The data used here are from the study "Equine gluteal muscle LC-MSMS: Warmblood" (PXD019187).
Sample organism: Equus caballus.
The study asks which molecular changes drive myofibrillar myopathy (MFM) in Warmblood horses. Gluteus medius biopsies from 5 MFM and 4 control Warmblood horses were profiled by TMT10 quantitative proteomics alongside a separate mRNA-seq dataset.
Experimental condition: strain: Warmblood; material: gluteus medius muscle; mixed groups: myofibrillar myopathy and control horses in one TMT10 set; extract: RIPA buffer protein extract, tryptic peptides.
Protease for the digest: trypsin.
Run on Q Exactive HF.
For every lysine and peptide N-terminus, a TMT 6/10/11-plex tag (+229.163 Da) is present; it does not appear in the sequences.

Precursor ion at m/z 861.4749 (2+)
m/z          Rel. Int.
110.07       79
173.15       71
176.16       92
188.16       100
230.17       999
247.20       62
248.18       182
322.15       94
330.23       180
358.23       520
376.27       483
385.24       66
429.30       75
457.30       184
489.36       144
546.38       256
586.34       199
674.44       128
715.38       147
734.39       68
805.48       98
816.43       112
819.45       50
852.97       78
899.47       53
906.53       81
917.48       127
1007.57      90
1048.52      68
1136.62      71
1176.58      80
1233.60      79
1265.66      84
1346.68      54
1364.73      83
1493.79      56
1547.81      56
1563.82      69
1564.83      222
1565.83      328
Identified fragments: whole tag 230.17, a(1) 330.23, b(1) 358.23, y(1) 376.27, a(2) 429.30, b(2) 457.30, y(2) 489.36, y(3) 546.38, b(3) 586.34, y(4) 674.44, b(4) 715.38, y(5) 805.48, b(5) 816.43, p-NH3²⁺ 852.97, b(6)-H2O 899.47, y(6) 906.53, b(6) 917.48, y(7) 1007.57, b(7) 1048.52, y(8) 1136.62, b(8) 1176.58, b(9) 1233.60, y(9) 1265.66, b(10) 1346.68, y(10) 1364.73
Peptide matches: {"QVEETTMQGLK": "99%"}
Elemental formula: C68[13C]8H130N16[15N]2O24S
Monoisotopic mass: 1720.9435 Da
Precursor mass error: -4.8 ppm
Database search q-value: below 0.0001
Protein: Very long-chain specific acyl-CoA dehydrogenase, mitochondrial (ACADVL, A0A3Q2H2J1)
Measured neutral mass: 1720.935 Da
Residues whose order the peaks leave open: none